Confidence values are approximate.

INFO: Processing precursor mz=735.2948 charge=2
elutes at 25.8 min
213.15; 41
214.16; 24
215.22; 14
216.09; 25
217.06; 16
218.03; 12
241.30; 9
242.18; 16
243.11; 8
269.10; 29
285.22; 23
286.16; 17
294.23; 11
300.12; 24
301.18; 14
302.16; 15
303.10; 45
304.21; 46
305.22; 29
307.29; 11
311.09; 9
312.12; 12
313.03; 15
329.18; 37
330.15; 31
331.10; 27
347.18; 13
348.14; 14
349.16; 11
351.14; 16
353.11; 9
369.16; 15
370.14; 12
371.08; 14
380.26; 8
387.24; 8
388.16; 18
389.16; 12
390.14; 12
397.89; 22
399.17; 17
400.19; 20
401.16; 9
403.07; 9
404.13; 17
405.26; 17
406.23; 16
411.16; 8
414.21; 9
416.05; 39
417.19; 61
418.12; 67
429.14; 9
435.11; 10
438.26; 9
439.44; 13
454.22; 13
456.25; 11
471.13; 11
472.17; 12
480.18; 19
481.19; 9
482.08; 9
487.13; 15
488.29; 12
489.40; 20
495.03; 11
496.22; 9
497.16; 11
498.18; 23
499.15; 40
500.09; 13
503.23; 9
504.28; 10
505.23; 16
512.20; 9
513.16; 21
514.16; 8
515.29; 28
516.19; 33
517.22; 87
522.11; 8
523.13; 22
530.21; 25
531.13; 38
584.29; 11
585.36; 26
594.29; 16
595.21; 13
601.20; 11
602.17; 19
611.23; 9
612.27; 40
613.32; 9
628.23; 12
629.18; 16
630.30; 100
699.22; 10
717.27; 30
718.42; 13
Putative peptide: MHC(cam)AENC(cam)IFC(cam)K
ID confidence: very likely
Mods: carbamidomethylation on C3, carbamidomethylation on C7 and carbamidomethylation on C10 | Molecular formula: C59H92N18O18S4 | Monoisotopic mass: 1468.5720 Da | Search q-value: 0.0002 | Protein match: Protein hit (hit, O07513) | Residues: 1-11
Identified fragments:
* 269.10 = b2
* 629.18 = b5
* 454.22 = y3
* 307.29 = y2
* 429.14 = b3
* 411.16 = b3-H2O

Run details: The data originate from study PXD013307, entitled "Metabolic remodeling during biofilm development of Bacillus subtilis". The specimen is from Bacillus subtilis subsp. subtilis NCIB 3610 = ATCC 6051 = DSM 10. Sample details: strain: NCIB 3610; material: pellicle biofilm cells; time: 32 h. enzyme=trypsin. Fragment ions were generated by HCD. Fragments were measured at unit resolution, so match them within 0.5 m/z.